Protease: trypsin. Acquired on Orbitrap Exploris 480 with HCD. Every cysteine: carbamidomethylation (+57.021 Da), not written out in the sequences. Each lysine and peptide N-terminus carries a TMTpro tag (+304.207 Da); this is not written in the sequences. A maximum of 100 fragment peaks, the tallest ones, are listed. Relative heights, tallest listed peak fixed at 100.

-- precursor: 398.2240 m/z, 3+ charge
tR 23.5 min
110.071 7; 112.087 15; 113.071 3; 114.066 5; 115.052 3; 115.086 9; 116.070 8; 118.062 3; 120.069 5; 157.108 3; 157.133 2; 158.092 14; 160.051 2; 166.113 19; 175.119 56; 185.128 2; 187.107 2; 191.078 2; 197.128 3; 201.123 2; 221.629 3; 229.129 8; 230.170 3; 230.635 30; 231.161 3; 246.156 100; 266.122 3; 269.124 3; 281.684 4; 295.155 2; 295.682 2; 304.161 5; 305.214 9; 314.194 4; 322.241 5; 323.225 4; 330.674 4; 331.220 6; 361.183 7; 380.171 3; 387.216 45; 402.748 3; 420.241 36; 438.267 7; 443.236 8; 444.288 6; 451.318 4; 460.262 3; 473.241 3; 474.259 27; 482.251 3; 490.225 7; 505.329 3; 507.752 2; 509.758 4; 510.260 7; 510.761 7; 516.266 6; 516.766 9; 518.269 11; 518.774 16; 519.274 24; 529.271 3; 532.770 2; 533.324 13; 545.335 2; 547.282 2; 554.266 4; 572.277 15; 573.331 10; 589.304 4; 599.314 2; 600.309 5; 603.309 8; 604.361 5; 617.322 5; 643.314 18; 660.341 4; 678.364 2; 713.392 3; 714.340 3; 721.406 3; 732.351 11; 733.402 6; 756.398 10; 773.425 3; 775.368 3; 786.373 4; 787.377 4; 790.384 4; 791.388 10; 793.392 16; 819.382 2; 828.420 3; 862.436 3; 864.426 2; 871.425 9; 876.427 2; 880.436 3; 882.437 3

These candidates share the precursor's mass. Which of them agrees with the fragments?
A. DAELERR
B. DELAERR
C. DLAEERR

C = DLAEERR.

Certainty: 99%
Matched peaks:
112.087 immonium R-NH3
157.108 y1-H2O+
158.092 y1-NH3+
166.113 y2++
175.119 y1+
221.629 y3-H2O++
230.635 y3++
295.155 y4++
305.214 whole tag
314.194 y2-NH3+
330.674 y5++
331.220 y2+
387.216 y6++
420.241 b1+
443.236 y3-NH3+
460.262 y3+
505.329 a2+
533.324 b2+
572.277 y4-NH3+
589.304 y4+
604.361 b3+
643.314 y5-NH3+
660.341 y5+
733.402 b4+
756.398 y6-NH3+
773.425 y6+